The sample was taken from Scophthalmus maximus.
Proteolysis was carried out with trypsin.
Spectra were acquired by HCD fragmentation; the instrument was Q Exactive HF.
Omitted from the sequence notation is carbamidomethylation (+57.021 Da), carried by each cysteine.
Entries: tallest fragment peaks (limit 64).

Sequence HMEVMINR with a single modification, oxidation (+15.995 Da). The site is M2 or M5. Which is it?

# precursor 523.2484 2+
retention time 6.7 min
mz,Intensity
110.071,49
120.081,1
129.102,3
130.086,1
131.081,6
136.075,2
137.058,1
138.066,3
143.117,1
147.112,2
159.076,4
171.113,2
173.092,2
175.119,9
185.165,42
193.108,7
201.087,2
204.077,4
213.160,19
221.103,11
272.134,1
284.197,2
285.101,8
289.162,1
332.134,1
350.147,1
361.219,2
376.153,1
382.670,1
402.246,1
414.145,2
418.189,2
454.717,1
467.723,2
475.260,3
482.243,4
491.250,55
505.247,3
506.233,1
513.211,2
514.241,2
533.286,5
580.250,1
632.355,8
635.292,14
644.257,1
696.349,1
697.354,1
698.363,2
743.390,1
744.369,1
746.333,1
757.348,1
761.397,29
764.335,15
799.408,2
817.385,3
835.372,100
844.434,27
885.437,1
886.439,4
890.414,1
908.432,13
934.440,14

On the basis of b2 at 285.101, y5 at 632.355 and y6 at 761.397, the site that fits is M2, not M5. The site is M2, and the peptide is written HM[Oxidation]EVMINR.

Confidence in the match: confident, 99%
Fragment annotation: {"precursor-64^2": 491.25, "immonium H": 110.07, "y6": 761.40, "y7-64": 844.43, "y7": 908.43, "b2-64": 221.10, "y1": 175.12, "y5": 632.36, "b2": 285.10, "y4": 533.29, "precursor-18^2": 514.24, "b3": 414.15, "b4": 513.21, "y2": 289.16, "b5": 644.26, "y6-17": 744.37, "y7^2": 454.72, "b3-64": 350.15, "y6-18": 743.39, "y3": 402.25, "y7-18": 890.41, "int. M[Oxidation]EV": 376.15, "y2-17": 272.13}